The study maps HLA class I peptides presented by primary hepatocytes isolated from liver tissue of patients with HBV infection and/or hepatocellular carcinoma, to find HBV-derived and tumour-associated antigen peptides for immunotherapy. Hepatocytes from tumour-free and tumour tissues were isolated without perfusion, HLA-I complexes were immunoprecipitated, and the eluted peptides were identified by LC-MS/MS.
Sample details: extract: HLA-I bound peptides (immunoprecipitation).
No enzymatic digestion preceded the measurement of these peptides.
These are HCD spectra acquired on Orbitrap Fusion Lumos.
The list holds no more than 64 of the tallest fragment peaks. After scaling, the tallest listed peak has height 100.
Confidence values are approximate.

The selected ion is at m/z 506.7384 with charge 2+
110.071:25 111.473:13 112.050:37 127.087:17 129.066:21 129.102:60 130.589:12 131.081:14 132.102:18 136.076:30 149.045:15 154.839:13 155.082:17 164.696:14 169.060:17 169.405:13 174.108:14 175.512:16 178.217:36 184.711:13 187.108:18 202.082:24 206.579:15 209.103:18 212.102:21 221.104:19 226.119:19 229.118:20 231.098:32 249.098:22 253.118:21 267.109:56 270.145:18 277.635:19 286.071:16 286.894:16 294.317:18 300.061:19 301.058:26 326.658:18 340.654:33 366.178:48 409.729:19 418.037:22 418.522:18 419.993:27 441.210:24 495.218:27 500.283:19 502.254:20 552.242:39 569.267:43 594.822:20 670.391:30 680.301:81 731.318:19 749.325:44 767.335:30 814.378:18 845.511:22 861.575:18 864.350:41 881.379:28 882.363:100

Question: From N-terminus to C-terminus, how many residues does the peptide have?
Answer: Number of residues: 9.

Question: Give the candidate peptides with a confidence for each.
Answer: EHVEGQSNL
Confidence: 99%
Lower-ranked matches: none in contention

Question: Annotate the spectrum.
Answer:
- y1, 132.102
- b2, 267.109
- b3, 366.178
- b4, 495.218
- b5, 552.242
- b6, 680.301
- b6++, 340.654
- b7, 767.335
- b8, 881.379
- y2-NH3, 229.118
- b2-H2O, 249.098
- b7-H2O, 749.325
- b8-NH3, 864.350
- Imm-H, 110.071

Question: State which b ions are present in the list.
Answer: b2, b3, b4, b5, b6, b7 and b8.

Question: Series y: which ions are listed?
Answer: y1.

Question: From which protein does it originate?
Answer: Epidermal growth factor receptor substrate 15 (EPS15, P42566), residues 541 to 549.

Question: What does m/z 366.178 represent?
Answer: You are looking at b3 at m/z 366.178, which corresponds to the first 3 residues (EHV), charge 1+.